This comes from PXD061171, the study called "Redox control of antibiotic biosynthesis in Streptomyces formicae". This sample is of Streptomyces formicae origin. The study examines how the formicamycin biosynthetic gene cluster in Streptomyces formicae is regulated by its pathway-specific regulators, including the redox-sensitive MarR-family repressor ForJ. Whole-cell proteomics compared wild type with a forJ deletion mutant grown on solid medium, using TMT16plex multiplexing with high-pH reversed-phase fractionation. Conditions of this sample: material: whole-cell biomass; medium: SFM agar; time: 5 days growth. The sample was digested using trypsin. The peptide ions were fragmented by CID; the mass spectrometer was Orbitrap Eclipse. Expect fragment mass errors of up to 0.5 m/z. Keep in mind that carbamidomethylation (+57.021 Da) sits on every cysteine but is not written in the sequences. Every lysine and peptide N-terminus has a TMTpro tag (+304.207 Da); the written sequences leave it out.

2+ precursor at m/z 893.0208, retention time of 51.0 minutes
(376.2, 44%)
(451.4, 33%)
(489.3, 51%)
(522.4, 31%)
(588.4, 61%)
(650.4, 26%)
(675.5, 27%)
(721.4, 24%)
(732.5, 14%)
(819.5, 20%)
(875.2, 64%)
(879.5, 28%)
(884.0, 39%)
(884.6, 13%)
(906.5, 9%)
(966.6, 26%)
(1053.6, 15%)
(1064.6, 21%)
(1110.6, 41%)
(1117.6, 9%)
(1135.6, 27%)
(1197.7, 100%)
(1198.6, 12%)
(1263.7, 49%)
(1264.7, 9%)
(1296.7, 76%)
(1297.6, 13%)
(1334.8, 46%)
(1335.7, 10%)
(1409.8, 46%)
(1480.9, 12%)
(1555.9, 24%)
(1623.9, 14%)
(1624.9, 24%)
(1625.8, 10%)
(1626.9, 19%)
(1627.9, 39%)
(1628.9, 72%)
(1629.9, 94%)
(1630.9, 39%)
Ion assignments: y_1 +K at 451.4, y_2 +A at 522.4, y_3 +Q at 650.4, y_4 +A at 721.4, y_6 +GT at 879.5, y_7 +S at 966.6, y_8 +S at 1053.6, y_9 +G at 1110.6, y_10 +S at 1197.7, y_11 +V at 1296.7, y_12 +I at 1409.8, b_1 +A at 376.2, b_2 +I at 489.3, b_3 +V at 588.4, b_4 +S at 675.5, b_5 +G at 732.5, b_6 +S at 819.5, b_7 +S at 906.5, b_9 +GT at 1064.6, b_10 +A at 1135.6, b_11 +Q at 1263.7, b_12 +A at 1334.8, b_10-H2O at 1117.6, precursor-H2O++ at 884.0, y_10 isotope at 1198.6, b_11 isotope at 1264.7, y_11 isotope at 1297.6, b_12 isotope at 1335.7
Putative peptide: AIVSGSSGTAQAK (99%)
Modifications: only the fixed ones | Chemical formula: C64[13C]14H135N17[15N]4O25 | Precursor error: -1.0 ppm | Share of listed intensity explained: 68% | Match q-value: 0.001 | Protein match: Succinate--CoA ligase [ADP-forming] subunit alpha (sucD, A0A291QEC2) | Position in protein: 254-266 | Protein's organism: Streptomyces formicae | Observed mass: 1784.027 Da | Peptide ends: one end was not made by the enzyme | Residues the ladder does not order: G8-T9